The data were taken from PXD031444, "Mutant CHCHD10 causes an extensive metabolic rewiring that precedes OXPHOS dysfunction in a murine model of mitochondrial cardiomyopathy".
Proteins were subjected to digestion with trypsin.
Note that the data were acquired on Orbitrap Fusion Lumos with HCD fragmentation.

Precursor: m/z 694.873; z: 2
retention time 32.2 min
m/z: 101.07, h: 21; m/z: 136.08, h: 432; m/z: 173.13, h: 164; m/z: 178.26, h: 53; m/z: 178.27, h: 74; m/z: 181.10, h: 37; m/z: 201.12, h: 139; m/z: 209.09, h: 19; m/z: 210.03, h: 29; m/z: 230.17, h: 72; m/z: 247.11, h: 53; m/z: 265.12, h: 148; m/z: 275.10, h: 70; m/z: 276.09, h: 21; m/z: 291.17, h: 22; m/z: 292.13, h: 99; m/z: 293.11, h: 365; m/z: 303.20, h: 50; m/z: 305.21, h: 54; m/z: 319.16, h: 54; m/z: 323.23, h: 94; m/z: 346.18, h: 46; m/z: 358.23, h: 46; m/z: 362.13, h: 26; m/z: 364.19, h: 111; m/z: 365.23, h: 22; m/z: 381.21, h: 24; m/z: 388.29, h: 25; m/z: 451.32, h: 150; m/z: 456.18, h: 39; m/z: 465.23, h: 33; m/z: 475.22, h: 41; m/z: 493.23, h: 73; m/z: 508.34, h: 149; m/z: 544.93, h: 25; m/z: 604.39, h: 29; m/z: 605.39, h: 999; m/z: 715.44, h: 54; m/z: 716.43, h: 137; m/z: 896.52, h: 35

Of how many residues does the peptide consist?
Length: 9 residues.

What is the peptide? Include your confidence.
SIYEYQPGK[TMTpro] 0.99

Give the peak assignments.
immonium Q = 101.07, immonium Y = 136.08, a(2)+ = 173.13, b(2)+ = 201.12, int YE-CO = 265.12, int YE-H2O = 275.10, int YQ = 292.13, int YE = 293.11, whole tag = 305.21, b(3)-H2O+ = 346.18, b(3)+ = 364.19, y(1)+ = 451.32, int YEY = 456.18, a(4)+ = 465.23, b(4)-H2O+ = 475.22, b(4)+ = 493.23, y(2)+ = 508.34, y(3)+ = 605.39, y(4)-H2O+ = 715.44, y(4)-NH3+ = 716.43, y(5)+ = 896.52

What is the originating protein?
Sorbin and SH3 domain-containing protein 1 (Sorbs1, Q62417), residues 323 to 331.

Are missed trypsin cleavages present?
Missed cleavages: none.

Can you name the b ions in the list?
b2, b3 and b4.